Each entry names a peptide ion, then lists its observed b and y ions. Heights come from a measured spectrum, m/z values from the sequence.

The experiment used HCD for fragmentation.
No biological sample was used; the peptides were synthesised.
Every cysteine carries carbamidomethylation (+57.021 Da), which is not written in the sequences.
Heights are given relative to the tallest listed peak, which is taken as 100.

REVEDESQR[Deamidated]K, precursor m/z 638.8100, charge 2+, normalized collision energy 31
147.113:100 = y1
973.422:96 = b8
629.289:56 = b5
758.332:56 = b6
845.364:38 = b7
304.198:18 = y2
423.185:8 = b7^2
514.262:8 = b4
286.151:6 = b2
648.331:6 = y5
1130.507:6 = b9
519.289:5 = y4

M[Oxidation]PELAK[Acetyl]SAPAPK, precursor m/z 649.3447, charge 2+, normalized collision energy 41
244.166:100 = y2
412.255:40 = y4
245.095:18 = b2
374.138:17 = b3
147.113:13 = y1
570.325:12 = y6
483.293:9 = y5
811.467:9 = y8
315.203:8 = y3
740.430:7 = y7
924.551:5 = y9
487.222:4 = b4
558.259:3 = b5
1053.594:2 = y10

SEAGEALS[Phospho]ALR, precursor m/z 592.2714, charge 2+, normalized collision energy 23
217.082:100 = b2
967.461:98 = y9
484.234:79 = y9^2
896.424:71 = y8
710.360:66 = y6
288.119:46 = b3
526.238:41 = y4
474.183:29 = b5
639.323:27 = y5
175.119:17 = y1
545.220:17 = b6
839.402:16 = y7
345.140:12 = b4
658.304:12 = b7
359.240:8 = y3
288.203:7 = y2
548.755:5 = y10^2
1009.424:4 = b10
448.716:3 = y8^2

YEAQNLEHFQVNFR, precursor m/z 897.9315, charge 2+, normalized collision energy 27
751.879:100 = y12^2
947.485:91 = y7
1076.527:77 = y8
810.426:65 = y6
293.113:45 = b2
663.357:44 = y5
436.230:40 = y3
985.437:31 = b8
1303.654:31 = y10
1189.611:29 = y9
535.299:28 = y4
716.360:21 = y11^2
175.119:19 = y1
652.331:19 = y10^2
1132.506:18 = b9
364.150:16 = b3
719.336:16 = b6
816.400:16 = y13^2
1260.564:14 = b10
1359.633:14 = b11
606.252:13 = b5
848.378:12 = b7
1502.750:11 = y12
322.187:10 = y2
492.209:10 = b4
1473.676:7 = b12
1431.713:6 = y11
1620.744:6 = b13

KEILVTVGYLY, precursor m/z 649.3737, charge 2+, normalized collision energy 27
1003.582:100 = b9
1116.666:50 = b10
182.081:48 = y1
583.381:43 = b5
295.165:39 = y2
840.519:37 = b8
715.366:21 = y6
783.497:20 = b7
502.295:15 = b9^2
420.763:13 = b8^2
484.313:10 = b4
684.429:7 = b6
371.229:6 = b3
558.837:5 = b10^2
515.250:4 = y4
258.145:3 = b2
614.318:3 = y5
814.435:3 = y7
392.252:2 = b7^2
458.229:2 = y3
927.519:1 = y8

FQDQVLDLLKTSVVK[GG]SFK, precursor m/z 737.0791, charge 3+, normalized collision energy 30
967.552:100 = y16^2
276.134:35 = b2
796.475:29 = y13^2
1009.568:22 = y8
846.009:20 = y14^2
910.038:13 = y15^2
739.932:10 = y12^2
908.520:10 = y7
1031.581:10 = y17^2
1137.663:10 = y9
569.335:9 = y9^2
722.420:9 = y5
381.213:8 = y3
623.351:8 = y4
391.161:7 = b3
821.488:7 = y6
147.113:6 = y1
294.181:3 = y2
519.220:3 = b4
625.877:3 = y10^2
1250.747:3 = y10
618.288:2 = b5

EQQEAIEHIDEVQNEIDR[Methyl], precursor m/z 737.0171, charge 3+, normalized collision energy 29
847.921:100 = y14^2
976.471:96 = y16^2
912.442:89 = y15^2
660.331:83 = y5
788.390:83 = y6
812.402:59 = y13^2
1131.528:56 = y9
258.108:43 = b2
755.860:29 = y12^2
691.339:26 = y11^2
417.246:25 = y3
189.135:24 = y1
546.288:23 = y4
887.458:22 = y7
1016.501:21 = y8
1244.612:11 = y10
304.162:10 = y2
1381.671:8 = y11

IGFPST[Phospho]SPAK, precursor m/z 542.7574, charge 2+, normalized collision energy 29
767.333:100 = y7
384.170:74 = y7^2
457.705:37 = y8^2
971.423:34 = y9
171.113:18 = b2
318.181:14 = b3
402.235:13 = y4
315.203:10 = y3
914.402:7 = y8
147.113:6 = y1
486.215:2 = y9^2
218.150:1 = y2
415.234:1 = b4

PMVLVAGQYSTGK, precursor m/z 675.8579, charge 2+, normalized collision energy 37
229.101:100 = b2
328.169:60 = b3
811.394:35 = y8
910.463:24 = y9
392.214:22 = y4
555.277:22 = y5
740.357:21 = y7
441.253:19 = b4
1023.547:17 = y10
305.182:12 = y3
1122.615:10 = y11
204.134:9 = y2
147.113:3 = y1
540.321:3 = b5
683.336:3 = y6
1253.656:3 = y12

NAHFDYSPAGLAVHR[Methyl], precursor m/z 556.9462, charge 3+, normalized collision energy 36
666.405:100 = y6
496.299:87 = y4
737.442:54 = y7
835.337:45 = b7
189.135:44 = y1
425.262:40 = y3
323.146:34 = b3
834.494:30 = y8
585.242:29 = b5
326.194:28 = y2
609.383:21 = y5
748.305:20 = b6
417.751:15 = y8^2
1060.448:15 = b10
470.215:14 = b4
248.653:8 = y4^2
466.698:8 = b8^2
213.135:6 = y3^2
333.706:5 = y6^2
305.195:4 = y5^2
921.526:4 = y9
369.224:3 = y7^2
163.600:2 = y2^2
418.172:2 = b7^2
530.728:2 = b10^2
1003.427:2 = b9
461.267:1 = y9^2
1084.590:1 = y10

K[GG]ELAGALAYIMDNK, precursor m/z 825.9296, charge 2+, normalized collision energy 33
1095.550:100 = y10
507.223:88 = y4
1166.587:86 = y11
1279.672:83 = y12
485.272:69 = b3
261.156:60 = y2
372.188:59 = b2
620.307:56 = y5
783.371:56 = y6
854.408:50 = y7
556.309:45 = b4
967.492:40 = y8
376.183:34 = y3
684.367:28 = b6
868.489:28 = b8
797.452:24 = b7
1031.552:24 = b9
1038.529:18 = y9
1408.714:18 = y13
1144.636:16 = b10
147.113:15 = y1
613.330:13 = b5
1390.703:7 = b12
399.229:5 = b7^2

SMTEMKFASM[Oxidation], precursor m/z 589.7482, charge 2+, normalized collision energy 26
960.417:100 = y8
730.326:54 = y6
219.080:38 = b2
859.369:38 = y7
253.085:27 = y2
166.053:25 = y1
480.712:24 = y8^2
599.286:24 = y5
926.411:15 = b8
320.127:13 = b3
471.191:8 = y4
1013.443:8 = b9
449.170:6 = b4
855.374:5 = b7
324.122:4 = y3
546.232:4 = y9^2
580.211:2 = b5
430.188:1 = y7^2

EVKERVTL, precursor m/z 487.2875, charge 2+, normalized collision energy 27
745.457:100 = y6
373.232:86 = y6^2
617.362:78 = y5
421.740:59 = b7^2
422.766:58 = y7^2
233.150:28 = y2
488.319:27 = y4
229.118:12 = b2
132.102:11 = y1
842.473:8 = b7
357.213:6 = b3
741.425:6 = b6
486.256:5 = b4
371.216:3 = b6^2
642.357:3 = b5
844.525:3 = y7
321.682:2 = b5^2

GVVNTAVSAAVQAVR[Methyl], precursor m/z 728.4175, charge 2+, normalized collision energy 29
815.473:100 = y8
728.441:79 = y7
914.542:76 = y9
985.579:46 = y10
657.404:23 = y6
1086.627:23 = y11
1200.670:18 = y12
586.367:14 = y5
487.299:11 = y4
542.293:10 = b6
641.362:10 = b7
157.097:9 = b2
256.166:9 = b3
189.135:7 = y1
1299.738:7 = y13
359.240:6 = y3
471.256:6 = b5
288.203:3 = y2
370.208:3 = b4
650.373:2 = y13^2